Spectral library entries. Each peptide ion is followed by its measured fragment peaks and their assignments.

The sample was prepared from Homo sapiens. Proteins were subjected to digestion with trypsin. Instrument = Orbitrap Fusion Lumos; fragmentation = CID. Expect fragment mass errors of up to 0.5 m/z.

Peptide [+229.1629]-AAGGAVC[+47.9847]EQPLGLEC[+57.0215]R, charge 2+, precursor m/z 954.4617
301.2[34] [b1]
335.2[41] [y2]
372.2[105] [b2]
429.3[35] [b3]
464.2[76] [y3]
486.3[38] [b4]
529.4[18]
557.3[108] [b5]
558.2[13] [b5+i]
577.3[28] [y4]
628.4[14]
634.3[175] [y5]
635.5[17]
655.3[12]
656.4[421] [b6]
657.3[42] [b6+i]
699.4[50]
725.4[37]
747.3[15] [y6]
807.4[44] [b7]
826.4[11] [y7-18]
838.5[12]
844.6[999] [y7]
854.5[133]
906.0[13]
908.4[20] [a8]
910.4[16]
913.4[14]
918.4[13] [b8-18]
922.4[20]
924.5[10]
936.6[371] [b8]
972.6[334] [y8]
1046.5[26] [b9-18]
1064.6[251] [b9]
1101.8[63]
1252.7[197] [y10]
1274.8[38]
1331.6[16] [b12]
1351.6[18]
1444.7[42] [b13]
1445.6[11] [b13+i]
1536.7[57] [y14]
1573.7[22] [b14]
1607.7[35] [y15]
Estimated probability: 90%